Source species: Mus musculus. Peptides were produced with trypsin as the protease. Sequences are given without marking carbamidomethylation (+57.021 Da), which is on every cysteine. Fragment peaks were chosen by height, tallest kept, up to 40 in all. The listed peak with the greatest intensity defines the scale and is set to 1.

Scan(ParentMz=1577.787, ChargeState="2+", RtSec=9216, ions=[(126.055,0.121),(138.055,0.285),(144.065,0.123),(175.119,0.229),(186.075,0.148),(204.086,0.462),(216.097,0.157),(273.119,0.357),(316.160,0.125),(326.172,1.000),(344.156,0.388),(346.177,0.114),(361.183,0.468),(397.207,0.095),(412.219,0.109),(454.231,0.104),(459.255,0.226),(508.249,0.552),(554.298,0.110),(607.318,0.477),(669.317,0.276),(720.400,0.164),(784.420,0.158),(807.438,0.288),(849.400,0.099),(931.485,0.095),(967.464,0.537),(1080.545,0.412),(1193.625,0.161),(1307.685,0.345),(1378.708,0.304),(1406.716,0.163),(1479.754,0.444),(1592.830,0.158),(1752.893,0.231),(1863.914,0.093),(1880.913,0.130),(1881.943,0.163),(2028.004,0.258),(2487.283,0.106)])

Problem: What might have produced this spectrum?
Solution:
  SQGAPLDPTFLFQCITANIICSIVFGER (99%)

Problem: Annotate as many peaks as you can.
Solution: 175.119 -> y(1), 216.097 -> b(2), 273.119 -> b(3), 316.160 -> a(4), 326.172 -> internal-PLD, 344.156 -> b(4), 346.177 -> internal-PTF, 361.183 -> y(3), 397.207 -> internal-APLD, 459.255 -> internal-PTFL, 508.249 -> y(4), 554.298 -> b(6), 607.318 -> y(5), 669.317 -> b(7), 720.400 -> y(6), 807.438 -> y(7), 849.400 -> b(9)-H2O, 967.464 -> y(8), 1080.545 -> y(9), 1193.625 -> y(10), 1307.685 -> y(11), 1378.708 -> y(12), 1479.754 -> y(13), 1592.830 -> y(14), 1752.893 -> y(15), 1863.914 -> y(16)-NH3, 1880.913 -> y(16), 2028.004 -> y(17)

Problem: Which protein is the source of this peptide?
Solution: Cytochrome P450 (Cyp2b10, G3X8Q9), residues 160 to 187.

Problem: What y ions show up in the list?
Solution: y1, y3, y4, y5, y6, y7, y8, y9, y10, y11, y12, y13, y14, y15, y16 and y17.

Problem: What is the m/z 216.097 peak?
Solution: m/z 216.097 is assigned as b(2), that is, the first 2 residues (SQ), charge 1+.